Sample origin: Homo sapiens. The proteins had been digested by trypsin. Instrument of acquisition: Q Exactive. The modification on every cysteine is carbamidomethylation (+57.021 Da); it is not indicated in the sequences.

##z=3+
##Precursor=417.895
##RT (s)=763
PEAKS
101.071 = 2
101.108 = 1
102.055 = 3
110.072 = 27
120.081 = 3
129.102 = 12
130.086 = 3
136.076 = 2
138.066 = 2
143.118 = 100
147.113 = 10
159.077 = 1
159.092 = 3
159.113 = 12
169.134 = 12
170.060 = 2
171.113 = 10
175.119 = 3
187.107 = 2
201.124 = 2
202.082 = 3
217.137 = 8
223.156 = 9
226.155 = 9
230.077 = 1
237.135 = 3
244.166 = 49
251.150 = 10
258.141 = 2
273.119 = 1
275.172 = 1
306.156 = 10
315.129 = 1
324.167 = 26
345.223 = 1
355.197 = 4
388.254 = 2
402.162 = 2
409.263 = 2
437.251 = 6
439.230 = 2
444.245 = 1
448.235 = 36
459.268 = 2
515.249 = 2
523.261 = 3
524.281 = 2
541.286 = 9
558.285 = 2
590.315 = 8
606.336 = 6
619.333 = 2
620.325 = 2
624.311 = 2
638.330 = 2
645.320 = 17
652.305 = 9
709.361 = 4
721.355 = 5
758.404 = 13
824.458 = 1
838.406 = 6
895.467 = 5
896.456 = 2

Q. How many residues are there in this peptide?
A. Length: 12 residues.

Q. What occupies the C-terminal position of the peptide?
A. Lysine, symbol K.

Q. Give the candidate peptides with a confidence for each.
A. GISVHISNAEPK [99%]

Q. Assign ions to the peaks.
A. a2 = 143.118; y2 = 244.166; y8++ = 448.235; H immonium = 110.072; internal-SVH = 324.167; y6 = 645.320; y7 = 758.404; y1-H2O = 129.102; y1 = 147.113; b2 = 171.113; internal-SVH-H2O = 306.156; internal-HI = 251.150; y10++ = 541.286; y2-H2O = 226.155; internal-HI-CO = 223.156; internal-ISVH = 437.251; y8 = 895.467; y3-H2O = 355.197; E immonium = 102.055; y1-NH3 = 130.086; internal-VH = 237.135; internal-SN = 202.082; y5 = 558.285; internal-SNAE = 402.162; internal-IS = 201.124; y3++ = 187.107; y8-H2O++ = 439.230; internal-NAE = 315.129; internal-SNA = 273.119; K immonium = 101.108; y4 = 444.245

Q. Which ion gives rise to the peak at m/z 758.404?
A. The identity of the m/z 758.404 peak is y7: the last 7 residues (ISNAEPK), charge 1+.

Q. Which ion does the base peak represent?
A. The annotation at m/z 143.118 is a2, which stands for the first 2 residues (GI), charge 1+, minus CO.

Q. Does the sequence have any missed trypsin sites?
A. Zero.